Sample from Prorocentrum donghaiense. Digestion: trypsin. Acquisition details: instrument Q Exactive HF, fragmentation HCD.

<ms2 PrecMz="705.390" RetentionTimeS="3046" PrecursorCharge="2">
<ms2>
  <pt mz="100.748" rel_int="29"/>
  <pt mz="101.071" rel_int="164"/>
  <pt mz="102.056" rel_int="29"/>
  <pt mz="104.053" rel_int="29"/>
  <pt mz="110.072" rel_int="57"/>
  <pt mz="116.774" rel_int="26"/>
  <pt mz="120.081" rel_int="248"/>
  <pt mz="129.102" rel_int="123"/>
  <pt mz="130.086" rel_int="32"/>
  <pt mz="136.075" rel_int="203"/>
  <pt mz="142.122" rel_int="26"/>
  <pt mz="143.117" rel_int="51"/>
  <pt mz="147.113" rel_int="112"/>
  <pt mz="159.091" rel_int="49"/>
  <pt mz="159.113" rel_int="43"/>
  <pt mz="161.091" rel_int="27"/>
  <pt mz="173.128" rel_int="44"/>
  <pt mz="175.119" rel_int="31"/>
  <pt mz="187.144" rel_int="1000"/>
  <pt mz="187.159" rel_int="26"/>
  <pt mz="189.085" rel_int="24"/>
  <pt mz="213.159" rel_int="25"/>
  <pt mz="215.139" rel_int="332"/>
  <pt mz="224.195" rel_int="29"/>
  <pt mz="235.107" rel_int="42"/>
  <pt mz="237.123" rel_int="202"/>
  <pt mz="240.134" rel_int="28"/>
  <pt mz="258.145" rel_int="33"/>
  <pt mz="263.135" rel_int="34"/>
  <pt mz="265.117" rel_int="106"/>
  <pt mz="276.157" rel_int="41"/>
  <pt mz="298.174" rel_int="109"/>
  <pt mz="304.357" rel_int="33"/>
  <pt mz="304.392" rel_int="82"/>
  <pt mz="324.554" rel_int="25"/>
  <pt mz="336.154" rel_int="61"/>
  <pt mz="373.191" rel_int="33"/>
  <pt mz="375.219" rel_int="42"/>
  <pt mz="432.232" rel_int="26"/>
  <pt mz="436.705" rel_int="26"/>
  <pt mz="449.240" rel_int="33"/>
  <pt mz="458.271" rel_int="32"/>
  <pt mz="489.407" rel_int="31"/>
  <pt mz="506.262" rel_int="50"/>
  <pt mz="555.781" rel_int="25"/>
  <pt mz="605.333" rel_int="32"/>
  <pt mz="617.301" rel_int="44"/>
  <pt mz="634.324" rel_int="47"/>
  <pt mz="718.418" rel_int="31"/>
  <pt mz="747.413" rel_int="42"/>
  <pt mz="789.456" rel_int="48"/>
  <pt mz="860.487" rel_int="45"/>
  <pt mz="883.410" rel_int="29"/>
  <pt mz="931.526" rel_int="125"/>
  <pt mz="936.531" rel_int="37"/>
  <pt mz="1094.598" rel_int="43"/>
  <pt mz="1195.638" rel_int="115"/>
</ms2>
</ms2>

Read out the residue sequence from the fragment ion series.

Precursor m/z 705.390, charge 2+, neutral mass 1408.765 Da.

From the C-terminus, the y series, with water plus one proton (19.018) as its origin:
y1 147.113: +128.095 = K
y2 276.157: +129.044 = E
y3 375.219: +99.062 = V
y4 506.262: +131.043 = M
y5 634.324: +128.062 = Q
y6 747.413: +113.089 = L/I
y7 860.487: +113.074 = L/I
y8 931.526: +71.039 = A
y9 1094.598: +163.072 = Y
y10 1195.638: +101.040 = T
From: last y ion; to: whole peptide (MH+); difference: 214.13 = a gap consistent with L/I + T

Sequence with mass gaps: [gap 214.13]TYALLQMVEK. L stands for leucine or isoleucine, which have the same mass.

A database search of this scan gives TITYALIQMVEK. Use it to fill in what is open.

TI accounts for the 214.13 gap (calc. 214.132).
Whole peptide: calculated 1408.764 Da, measured 1408.765.

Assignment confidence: 0.99
Annotated peaks: Q immonium at 101.071, E immonium at 102.056, M immonium at 104.053, y1-H2O at 129.102, y1-NH3 at 130.086, Y immonium at 136.075, y1 at 147.113, a2 at 187.144, b2 at 215.139, internal-YA at 235.107, internal-TY-CO at 237.123, y2-H2O at 258.145, internal-TY at 265.117, y2 at 276.157, b3-H2O at 298.174, internal-TYA at 336.154, internal-IQM at 373.191, y3 at 375.219, internal-ITYA at 449.240, y4 at 506.262, y5-NH3 at 617.301, y5 at 634.324, y6 at 747.413, y7 at 860.487, y8 at 931.526, y9 at 1094.598, y10 at 1195.638